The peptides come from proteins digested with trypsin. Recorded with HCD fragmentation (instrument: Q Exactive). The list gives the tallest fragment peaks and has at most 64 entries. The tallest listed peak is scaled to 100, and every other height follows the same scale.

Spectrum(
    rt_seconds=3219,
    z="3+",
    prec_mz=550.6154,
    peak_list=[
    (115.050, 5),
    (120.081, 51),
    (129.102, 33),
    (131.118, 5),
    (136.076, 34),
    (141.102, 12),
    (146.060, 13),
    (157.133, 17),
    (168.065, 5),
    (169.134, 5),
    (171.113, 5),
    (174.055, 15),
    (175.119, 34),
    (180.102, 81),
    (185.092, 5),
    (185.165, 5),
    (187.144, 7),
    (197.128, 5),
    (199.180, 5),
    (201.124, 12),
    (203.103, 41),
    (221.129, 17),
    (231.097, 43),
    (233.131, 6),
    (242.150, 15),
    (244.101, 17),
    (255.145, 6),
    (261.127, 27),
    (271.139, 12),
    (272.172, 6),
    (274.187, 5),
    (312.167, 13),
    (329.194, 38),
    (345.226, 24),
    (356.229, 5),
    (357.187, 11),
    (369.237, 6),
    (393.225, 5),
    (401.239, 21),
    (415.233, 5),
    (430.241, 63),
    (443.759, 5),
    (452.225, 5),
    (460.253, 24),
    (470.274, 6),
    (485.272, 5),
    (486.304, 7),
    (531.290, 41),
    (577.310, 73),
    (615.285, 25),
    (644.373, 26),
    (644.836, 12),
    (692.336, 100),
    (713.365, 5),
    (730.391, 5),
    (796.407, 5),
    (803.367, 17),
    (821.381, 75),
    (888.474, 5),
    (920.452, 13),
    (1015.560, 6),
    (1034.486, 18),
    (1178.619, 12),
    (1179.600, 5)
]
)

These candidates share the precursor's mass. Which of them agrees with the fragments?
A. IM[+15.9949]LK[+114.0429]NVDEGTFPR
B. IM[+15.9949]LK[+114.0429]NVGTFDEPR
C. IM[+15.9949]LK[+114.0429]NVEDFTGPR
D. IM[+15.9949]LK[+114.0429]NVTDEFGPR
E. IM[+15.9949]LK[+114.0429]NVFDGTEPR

Choice C, IM[+15.9949]LK[+114.0429]NVEDFTGPR.

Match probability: 0.99
Fragment assignments:
120.08	imm F
175.12	y1
197.13	b2-CH4SO
233.13	a2
255.15	y2-NH3
261.13	b2
272.17	y2
312.17	y3-NH3
329.19	y3
356.23	internal LK[+114.0429]
357.19	b5-NH3^2
415.23	b6^2
430.24	y4
470.27	internal LK[+114.0429]N
577.31	y5
692.34	y6
713.37	b5-NH3
730.39	b5
803.37	y7-H2O
821.38	y7
920.45	y8
1034.49	y9